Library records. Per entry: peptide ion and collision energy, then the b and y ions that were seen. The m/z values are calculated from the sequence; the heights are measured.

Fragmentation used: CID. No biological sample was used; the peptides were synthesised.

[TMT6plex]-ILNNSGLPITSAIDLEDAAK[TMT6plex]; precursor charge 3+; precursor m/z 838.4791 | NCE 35
343.254:0.05 [b1]
376.276:0.71 [y1]
447.313:0.42 [y2]
456.338:0.06 [b2]
518.350:0.15 [y3]
552.311:0.02 [y8^2+]
570.381:0.03 [b3]
633.377:0.29 [y4]
681.869:0.02 [y11^2+]
684.424:0.03 [b4]
762.419:0.43 [y5]
771.456:0.05 [b5]
786.938:0.10 [y13^2+]
828.478:0.03 [b6]
875.504:0.06 [y6]
941.562:1.00 [b7]
972.528:0.04 [y17^2+]
990.531:0.17 [y7]
1086.091:0.01 [y19^2+]
1103.615:0.08 [y8]
1151.699:0.17 [b9]
1174.652:0.01 [y9]
1252.746:0.05 [b10]
1339.778:0.02 [b11]
1410.815:0.04 [b12]
1523.899:0.05 [b13]
1638.926:0.01 [b14]

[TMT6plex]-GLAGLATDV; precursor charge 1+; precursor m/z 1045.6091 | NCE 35
400.276:0.11 [b2]
471.313:0.16 [b3]
528.334:0.28 [b4]
641.418:0.42 [b5]
712.456:0.43 [b6]
813.503:0.25 [b7]
928.530:1.00 [b8]

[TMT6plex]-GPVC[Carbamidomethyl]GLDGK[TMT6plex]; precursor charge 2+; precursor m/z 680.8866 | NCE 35
287.192:0.08 [b1]
376.276:0.04 [y1]
384.244:0.01 [b2]
433.297:1.00 [y2]
483.313:0.09 [b3]
537.794:0.03 [y8^2+]
548.324:0.11 [y3]
643.344:0.10 [b4]
661.408:0.04 [y4]
700.365:0.04 [b5]
718.430:0.14 [y5]
813.449:0.07 [b6]
878.460:0.11 [y6]
928.476:0.93 [b7]
977.529:0.02 [y7]
985.497:0.05 [b8]
1074.582:0.12 [y8]

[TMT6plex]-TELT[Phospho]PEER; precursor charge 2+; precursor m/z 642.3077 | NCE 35
304.162:0.25 [y2]
331.218:0.02 [b1]
460.260:0.08 [b2]
530.257:1.00 [y4]
573.345:0.05 [b3]
754.359:0.03 [b4]
824.355:0.03 [y6]
980.454:0.10 [b6]
1109.496:0.03 [b7]

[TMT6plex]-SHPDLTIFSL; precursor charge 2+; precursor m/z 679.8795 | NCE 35
366.202:0.09 [y3]
390.216:0.06 [b5^2+]
440.740:0.38 [b6^2+]
454.261:0.18 [b2]
479.286:0.03 [y4]
497.282:0.71 [b7^2+]
570.816:1.00 [b8^2+]
580.334:0.06 [y5]
614.332:0.82 [b9^2+]
779.425:0.12 [b5]
880.473:0.15 [b6]
905.498:0.12 [y8]
993.557:0.41 [b7]
1140.625:0.03 [b8]

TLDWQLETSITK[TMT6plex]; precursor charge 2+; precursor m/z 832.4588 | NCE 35
330.166:0.01 [b3]
376.276:0.97 [y1]
454.269:0.03 [y6^2+]
477.323:1.00 [y2]
510.811:0.03 [y7^2+]
516.245:0.03 [b4]
590.407:0.46 [y3]
644.304:0.27 [b5]
667.880:0.49 [y9^2+]
677.440:0.90 [y4]
757.388:0.73 [b6]
778.487:0.10 [y5]
781.935:0.29 [y11^2+]
886.430:0.11 [b7]
907.530:0.14 [y6]
987.478:0.70 [b8]
1020.614:0.10 [y7]
1074.510:0.34 [b9]
1148.672:0.06 [y8]
1187.594:0.14 [b10]
1288.642:0.67 [b11]

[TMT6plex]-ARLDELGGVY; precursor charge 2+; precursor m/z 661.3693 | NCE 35
281.150:0.02 [y2]
301.207:0.01 [b1]
407.735:0.13 [b5^2+]
457.308:0.02 [b2]
464.277:0.06 [b6^2+]
492.787:0.11 [b7^2+]
521.298:0.79 [b8^2+]
570.393:0.04 [b3]
570.832:1.00 [b9^2+]
637.319:0.02 [y6]
685.419:0.20 [b4]
814.462:0.05 [b5]
927.546:0.06 [b6]
984.568:0.06 [b7]
1021.531:0.01 [y9]
1041.589:0.24 [b8]
1140.657:0.08 [b9]

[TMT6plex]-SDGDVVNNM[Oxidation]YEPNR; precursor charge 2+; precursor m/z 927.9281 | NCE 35
289.162:0.02 [y2]
317.202:0.05 [b1]
386.215:0.33 [y3]
432.229:0.55 [b2]
489.251:0.02 [b3]
515.257:0.06 [y4]
576.759:0.01 [y9^2+]
604.278:1.00 [b4]
678.321:0.08 [y5]
703.346:0.18 [b5]
802.414:0.16 [b6]
825.356:0.08 [y6]
916.457:0.04 [b7]
1030.500:0.06 [b8]
1053.442:0.08 [y8]
1152.510:0.11 [y9]
1177.536:0.03 [b9]
1251.579:0.50 [y10]
1340.599:0.06 [b10]
1366.606:0.04 [y11]
1423.627:0.45 [y12]
1469.642:0.36 [b11]
1538.654:0.06 [y13]
1680.737:0.06 [b13]

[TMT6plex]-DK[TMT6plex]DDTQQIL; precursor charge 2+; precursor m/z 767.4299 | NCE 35
345.197:0.04 [b1]
466.758:0.23 [b4^2+]
517.282:0.02 [b5^2+]
581.311:0.09 [b6^2+]
645.341:1.00 [b7^2+]
701.883:0.58 [b8^2+]
702.455:0.25 [b2]
817.482:0.06 [b3]
932.509:0.09 [b4]
1033.557:0.01 [b5]
1161.615:0.04 [b6]
1189.663:0.04 [y8]
1289.674:0.01 [b7]

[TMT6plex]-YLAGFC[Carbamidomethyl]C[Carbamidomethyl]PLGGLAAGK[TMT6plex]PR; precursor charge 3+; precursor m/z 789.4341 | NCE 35
272.172:0.05 [y2]
315.218:0.07 [y3^2+]
343.729:0.16 [y4^2+]
379.248:0.05 [y5^2+]
393.234:0.30 [b1]
414.766:0.07 [y6^2+]
471.308:0.11 [y7^2+]
499.819:0.06 [y8^2+]
506.318:0.39 [b2]
528.330:0.15 [y9^2+]
577.355:0.35 [b3]
584.872:0.12 [y10^2+]
629.430:0.14 [y3]
633.398:0.47 [y11^2+]
634.376:0.45 [b4]
686.451:0.34 [y4]
713.414:0.27 [y12^2+]
757.488:1.00 [y5]
781.445:0.33 [b5]
793.429:0.04 [y13^2+]
828.525:0.42 [y6]
866.963:0.08 [y14^2+]
895.474:0.60 [y15^2+]
930.992:0.59 [y16^2+]
941.475:0.33 [b6]
987.534:0.48 [y17^2+]
998.631:0.22 [y8]
1048.065:0.07 [b16^2+]
1055.652:0.36 [y9]
1096.592:0.25 [b17^2+]
1101.506:0.39 [b7]
1168.736:0.08 [y10]
1198.559:0.02 [b8]
1265.789:0.17 [y11]
1311.643:0.06 [b9]
1368.664:0.02 [b10]
1425.686:0.07 [b11]
1538.770:0.04 [b12]
1585.850:0.01 [y13]
1609.807:0.01 [b13]

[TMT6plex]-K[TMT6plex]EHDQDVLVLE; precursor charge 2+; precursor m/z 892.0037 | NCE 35
548.811:0.02 [b5^2+]
587.428:0.06 [b1]
606.325:0.34 [b6^2+]
655.859:0.35 [b7^2+]
712.401:0.86 [b8^2+]
716.471:0.03 [b2]
761.935:1.00 [b9^2+]
815.451:0.02 [y7]
818.477:0.56 [b10^2+]
853.530:0.02 [b3]
968.557:0.07 [b4]
1067.537:0.02 [y9]
1096.615:0.01 [b5]
1196.579:0.01 [y10]
1211.642:0.01 [b6]
1310.710:0.01 [b7]

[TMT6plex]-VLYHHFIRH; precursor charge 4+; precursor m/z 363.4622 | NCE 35
156.077:0.30 [y1]
156.593:0.02 [y2^2+]
213.135:0.02 [y3^2+]
237.135:0.02 [y5^3+]
282.821:0.09 [y6^3+]
286.669:0.30 [y4^2+]
293.839:0.06 [b5^3+]
312.178:0.13 [y2]
329.239:0.46 [b1]
337.175:0.10 [y7^3+]
342.862:0.09 [b6^3+]
355.198:0.29 [y5^2+]
371.726:0.11 [b4^2+]
374.870:0.02 [y8^3+]
380.557:0.04 [b7^3+]
423.728:0.64 [y6^2+]
425.262:0.12 [y3]
432.591:1.00 [b8^3+]
440.256:0.22 [b5^2+]
442.323:0.33 [b2]
505.259:0.31 [y7^2+]
513.790:0.12 [b6^2+]
561.801:0.05 [y8^2+]
570.332:0.07 [b7^2+]
572.330:0.11 [y4]
605.386:0.10 [b3]
709.389:0.06 [y5]
742.445:0.07 [b4]

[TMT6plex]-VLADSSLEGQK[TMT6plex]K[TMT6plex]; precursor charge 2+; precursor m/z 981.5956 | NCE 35
329.239:0.12 [b1]
376.276:0.10 [y1]
442.323:0.17 [b2]
513.360:0.09 [b3]
580.874:0.03 [y6^2+]
624.390:0.03 [y7^2+]
628.387:0.79 [b4]
667.906:1.00 [y8^2+]
715.419:0.08 [b5]
725.419:0.05 [y9^2+]
733.534:0.09 [y2]
760.938:0.07 [y10^2+]
793.961:0.10 [b11^2+]
802.451:0.16 [b6]
817.480:0.19 [y11^2+]
861.592:0.03 [y3]
915.535:0.14 [b7]
918.614:0.76 [y4]
1044.578:0.47 [b8]
1047.656:0.20 [y5]
1101.599:0.03 [b9]
1160.740:0.16 [y6]
1229.657:0.10 [b10]
1247.772:0.09 [y7]
1334.804:0.95 [y8]
1449.831:0.20 [y9]
1520.868:0.17 [y10]
1586.915:0.09 [b11]
1633.953:0.24 [y11]

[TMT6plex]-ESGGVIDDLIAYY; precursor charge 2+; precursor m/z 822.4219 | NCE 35
345.145:0.33 [y2]
416.182:0.25 [y3]
529.266:0.08 [y4]
659.356:0.17 [b5]
772.440:0.17 [b6]
1002.494:0.25 [b8]
1115.578:0.50 [b9]
1228.662:0.92 [b10]
1299.699:1.00 [b11]